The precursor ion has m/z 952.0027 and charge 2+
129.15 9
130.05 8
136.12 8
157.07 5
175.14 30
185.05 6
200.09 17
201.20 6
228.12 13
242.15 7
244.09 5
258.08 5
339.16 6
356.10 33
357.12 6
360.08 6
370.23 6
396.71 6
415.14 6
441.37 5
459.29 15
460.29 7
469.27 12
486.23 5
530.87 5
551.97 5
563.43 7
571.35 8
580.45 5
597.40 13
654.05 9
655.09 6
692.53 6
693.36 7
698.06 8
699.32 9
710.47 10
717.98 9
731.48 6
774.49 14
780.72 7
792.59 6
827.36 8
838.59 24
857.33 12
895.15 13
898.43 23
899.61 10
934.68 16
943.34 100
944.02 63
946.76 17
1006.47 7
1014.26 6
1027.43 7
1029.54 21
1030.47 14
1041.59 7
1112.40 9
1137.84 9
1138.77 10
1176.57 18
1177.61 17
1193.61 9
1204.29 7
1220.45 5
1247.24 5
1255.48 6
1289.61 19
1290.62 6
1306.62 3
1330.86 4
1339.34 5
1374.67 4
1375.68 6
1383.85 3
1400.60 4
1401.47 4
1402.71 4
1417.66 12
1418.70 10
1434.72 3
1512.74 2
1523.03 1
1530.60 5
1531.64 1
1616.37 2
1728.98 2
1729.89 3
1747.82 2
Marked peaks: 175.14: y1, 459.29: y3, 1193.61: y9, 1306.62: y10, 654.05: y10++, 1434.72: y11, 717.98: y11++, 774.49: y12++, 838.59: y13++, 895.15: y14++, 228.12: b2, 356.10: b3, 469.27: b4, 710.47: b6, 1728.98: b14, 157.07: y1-H2O, 571.35: y4-NH3, 699.32: y5-NH3, 827.36: y6-NH3, 898.43: y7-NH3, 1029.54: y8-NH3, 1176.57: y9-NH3, 1289.61: y10-NH3, 1417.66: y11-NH3, 339.16: b3-NH3, 580.45: b5-NH3, 692.53: b6-H2O, 693.36: b6-NH3, 1041.59: b9-H2O, 200.09: a2, 597.40: b5 or y9++, 943.34: precursor-H2O++, 357.12: b3 iso1, 899.61: y7-NH3 iso1, 1030.47: y8-NH3 iso1, 1177.61: y9-NH3 iso1, 1290.62: y10-NH3 iso1, 1418.70: y11-NH3 iso1
Sequence: NLQLQLFMAQQEQRR (0.99)
PTMs: none
Monoisotopic mass: 1901.9894 Da
Cleavages seen: 8 of 14
From protein: NEDD4-binding protein 3 (N4bp3, Q8C7U1)
Position in protein: 311-325
Order not shown by the fragments: F7-E12, Q13-R14

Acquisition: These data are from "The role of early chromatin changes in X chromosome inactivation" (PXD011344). Source organism: Mus musculus. Sample conditions: strain: TX1072 female embryonic stem cell line or derived clone; material: embryonic stem cell nuclear extract; extract: anti-FLAG immunoprecipitation, on-bead digest. Peptides were produced with trypsin as the protease. Recorded with HCD fragmentation (instrument: Orbitrap Fusion). Low-resolution MS/MS; allow 0.5 m/z on fragment masses.